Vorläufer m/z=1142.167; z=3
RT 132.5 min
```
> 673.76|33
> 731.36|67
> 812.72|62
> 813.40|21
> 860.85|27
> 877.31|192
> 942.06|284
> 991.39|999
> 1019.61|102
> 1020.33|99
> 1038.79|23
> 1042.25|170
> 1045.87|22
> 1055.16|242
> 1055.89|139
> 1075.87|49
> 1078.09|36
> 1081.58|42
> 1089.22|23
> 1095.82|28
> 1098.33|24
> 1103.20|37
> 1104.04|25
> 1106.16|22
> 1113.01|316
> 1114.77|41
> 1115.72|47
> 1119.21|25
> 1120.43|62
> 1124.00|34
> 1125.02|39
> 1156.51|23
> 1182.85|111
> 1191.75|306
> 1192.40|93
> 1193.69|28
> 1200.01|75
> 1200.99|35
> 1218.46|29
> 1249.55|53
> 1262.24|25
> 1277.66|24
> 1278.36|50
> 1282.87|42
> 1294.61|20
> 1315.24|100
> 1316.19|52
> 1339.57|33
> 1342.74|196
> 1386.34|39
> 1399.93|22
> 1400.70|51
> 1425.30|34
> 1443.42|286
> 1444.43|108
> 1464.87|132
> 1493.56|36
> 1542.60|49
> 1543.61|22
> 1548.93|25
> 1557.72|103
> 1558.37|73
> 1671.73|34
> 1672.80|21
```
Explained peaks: y9 1042.25, y12 +DSA 1315.24, y13 +A 1386.34, y14 +G 1443.42, y20²⁺ 1218.46, y21²⁺ +E 1282.87, y22²⁺ +L 1339.57, b11²⁺ 877.31, b12²⁺ +E 942.06, b13²⁺ +V 991.39, b14²⁺ +G 1019.61, b15²⁺ +A 1055.16, b17²⁺ +DS 1156.51, b18²⁺ +A 1191.75, b19²⁺ +D 1249.55, b21²⁺ +GE 1342.74, b22²⁺ +D 1399.93, b23²⁺ +E 1464.87, b25²⁺ +GE 1557.72, b18-H2O²⁺ 1182.85, b16²⁺ or y10 1113.01, y12 M+1 1316.19, y14 M+1 1444.43
Match: (tmt)-EDMAALEK(tmt)DYEEVGADSADGEDEGEEY
Probability correct: 99%
PTMs: a TMT 6/10/11-plex tag on the N-terminus and a TMT 6/10/11-plex tag on K8
Molecular formula: C137[13C]8H216N30[15N]2O61S
Intensity explained: 70%
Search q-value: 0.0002
From protein: Tubulin alpha-1C chain (TUBA1C, Q9BQE3)
Taxon: Homo sapiens
Residues whose order the peaks leave open: E1-A5, K8-E11, D16-S17, G20-E21, G24-E25, E26-Y27

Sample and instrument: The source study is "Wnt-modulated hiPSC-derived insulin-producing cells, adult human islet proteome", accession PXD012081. The sample material stems from Homo sapiens. Conditions of this sample: run type: fraction series; material: hiPSC-derived pancreatic endocrine cells and adult pancreatic islets (mixed in TMT pool); extract: basic pH reversed-phase peptide fraction. Digested with trypsin. Spectra from Orbitrap Fusion, fragmentation method CID. MS2 resolution: low (0.5 m/z tolerance).